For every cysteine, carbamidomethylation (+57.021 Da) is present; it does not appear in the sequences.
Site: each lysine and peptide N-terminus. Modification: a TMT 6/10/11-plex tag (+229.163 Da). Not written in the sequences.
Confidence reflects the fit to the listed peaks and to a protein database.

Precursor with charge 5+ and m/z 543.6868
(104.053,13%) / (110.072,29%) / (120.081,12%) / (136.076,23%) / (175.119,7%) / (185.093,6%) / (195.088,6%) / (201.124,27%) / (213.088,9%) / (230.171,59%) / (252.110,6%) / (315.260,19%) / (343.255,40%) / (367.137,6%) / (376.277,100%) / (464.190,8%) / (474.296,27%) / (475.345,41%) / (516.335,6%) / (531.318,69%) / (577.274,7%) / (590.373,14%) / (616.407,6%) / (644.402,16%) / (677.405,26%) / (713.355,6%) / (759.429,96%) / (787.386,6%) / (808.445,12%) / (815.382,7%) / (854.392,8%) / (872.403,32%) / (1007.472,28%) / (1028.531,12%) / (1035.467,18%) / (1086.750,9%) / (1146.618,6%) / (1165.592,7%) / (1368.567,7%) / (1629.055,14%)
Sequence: IMGLDLPDGGHLTHGYMSDVK
Confidence in the match: very strong
Mods: only the fixed ones | Mass error: +0.1 ppm | Bond coverage: 12 of 20 | Source protein: Serine hydroxymethyltransferase, mitochondrial (SHMT2, P34897) | Location: 161-181 | Species: Homo sapiens
Interpreted peaks: imm. M (104.053), imm. H (110.072), imm. Y (136.076), internal PD-28 (185.093), internal GH (195.088), internal PD (213.088), cleaved tag (230.171), internal GGH (252.110), a1 (315.260), b1 (343.255), internal DGGH (367.137), y1 (376.277), internal PDGGH (464.190), b2 (474.296), y2 (475.345), b3 (531.318), internal PDGGHL (577.274), y3 (590.373), a4 (616.407), b4 (644.402), y4 (677.405), b5 (759.429), y5 (808.445), y7 (1028.531), y8 (1165.592)

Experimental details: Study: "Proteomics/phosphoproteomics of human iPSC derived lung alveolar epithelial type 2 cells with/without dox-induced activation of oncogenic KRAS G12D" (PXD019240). Sample origin: Homo sapiens. Recorded for this sample: strain: iPSC line with NKX2-1 GFP and SFTPC tdTomato reporters; material: iPSC-derived alveolar epithelial type 2 cells; genotype: doxycycline-inducible KRAS G12D in AAVS1; extract: whole proteome; tmt mix: doxycycline vs vehicle. Enzyme used for proteolysis: trypsin. For these measurements the instrument was Q Exactive HF-X. These are deconvoluted peaks, so an ion of higher charge, the precursor included, can appear at its 1+ m/z.